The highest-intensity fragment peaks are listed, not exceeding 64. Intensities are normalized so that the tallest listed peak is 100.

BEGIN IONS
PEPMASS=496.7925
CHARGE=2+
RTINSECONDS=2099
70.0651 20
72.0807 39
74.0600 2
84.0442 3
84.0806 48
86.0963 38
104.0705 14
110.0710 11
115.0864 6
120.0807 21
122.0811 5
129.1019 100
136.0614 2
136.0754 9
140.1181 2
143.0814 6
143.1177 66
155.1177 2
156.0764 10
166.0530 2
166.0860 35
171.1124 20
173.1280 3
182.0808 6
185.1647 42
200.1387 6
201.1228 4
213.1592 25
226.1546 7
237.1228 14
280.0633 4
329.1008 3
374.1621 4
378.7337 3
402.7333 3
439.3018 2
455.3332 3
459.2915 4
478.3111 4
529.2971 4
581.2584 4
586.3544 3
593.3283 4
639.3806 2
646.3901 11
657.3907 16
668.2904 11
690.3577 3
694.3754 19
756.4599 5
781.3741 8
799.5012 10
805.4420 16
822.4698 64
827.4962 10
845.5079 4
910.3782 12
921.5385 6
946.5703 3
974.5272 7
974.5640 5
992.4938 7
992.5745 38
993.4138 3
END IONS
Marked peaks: {"V immonium": 72.0807, "T immonium": 74.0600, "E-H2O immonium": 84.0442, "K-NH3 immonium": 84.0806, "F immonium": 120.0807, "a2": 143.1177, "y1": 166.0860, "b2": 171.1124, "y2": 237.1228, "b7++": 378.7337, "y7-H2O++": 402.7333, "y5": 593.3283, "y6": 694.3754, "b7": 756.4599, "a8": 799.5012, "y7-NH3": 805.4420, "y7": 822.4698, "b8": 827.4962, "y8": 921.5385, "prec": 992.5745}
Suggested sequence: AVKTKVEAF
Estimated probability: 0.70
Also possible: AVKTKEVAF [0.25]
Measured neutral mass: 991.570 Da

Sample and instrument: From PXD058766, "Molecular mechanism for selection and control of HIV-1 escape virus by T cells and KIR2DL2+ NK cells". Organisms in this study: Homo sapiens and Human immunodeficiency virus 1. The sample: strain: CD4.221-C*12:02; material: B lymphoblastoid cells; treatment: HIV-1 NL4-3 infection; genotype: virus wild type; time: 3 days post infection; extract: HLA class I peptides (W6/32 immunoprecipitation); fraction: odd fraction pool. Peptides analyzed as is, no protease digest. Spectra were acquired on Q Exactive HF.